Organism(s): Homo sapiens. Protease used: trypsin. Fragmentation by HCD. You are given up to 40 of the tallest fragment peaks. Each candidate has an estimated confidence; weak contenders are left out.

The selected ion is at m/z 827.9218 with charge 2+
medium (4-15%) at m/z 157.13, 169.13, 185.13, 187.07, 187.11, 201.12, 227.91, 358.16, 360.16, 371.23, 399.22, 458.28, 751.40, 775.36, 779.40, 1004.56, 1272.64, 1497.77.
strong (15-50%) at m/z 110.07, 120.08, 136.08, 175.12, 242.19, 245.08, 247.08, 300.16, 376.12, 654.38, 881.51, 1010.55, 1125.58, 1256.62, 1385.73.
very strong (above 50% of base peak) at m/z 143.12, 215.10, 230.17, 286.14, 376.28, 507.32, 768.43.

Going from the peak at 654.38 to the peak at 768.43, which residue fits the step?
The difference is 114.05, which corresponds to asparagine (N), residue mass 114.04.

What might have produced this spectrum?
* VDALMDEINFMK[+229.1629] (high)

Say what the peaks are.
| m/z | ion |
|---|---|
| 376.28 | y1 |
| 507.32 | y2 |
| 654.38 | y3 |
| 768.43 | y4 |
| 881.51 | y5 |
| 1010.55 | y6 |
| 1125.58 | y7 |
| 1256.62 | y8 |
| 215.10 | b2 |
| 286.14 | b3 |
| 399.22 | b4 |
| 751.40 | y4-17 |
| 187.11 | a2 |
| 371.23 | a4 |
| 157.13 | int. AL-28 |
| 185.13 | int. AL |
| 187.07 | int. DA |
| 245.08 | int. DE |
| 247.08 | int. MD |
| 300.16 | int. DAL |
| 358.16 | int. DEI |
| 360.16 | int. LMD |
| 376.12 | int. MDE |
| 120.08 | immonium F |
| 230.17 | whole tag |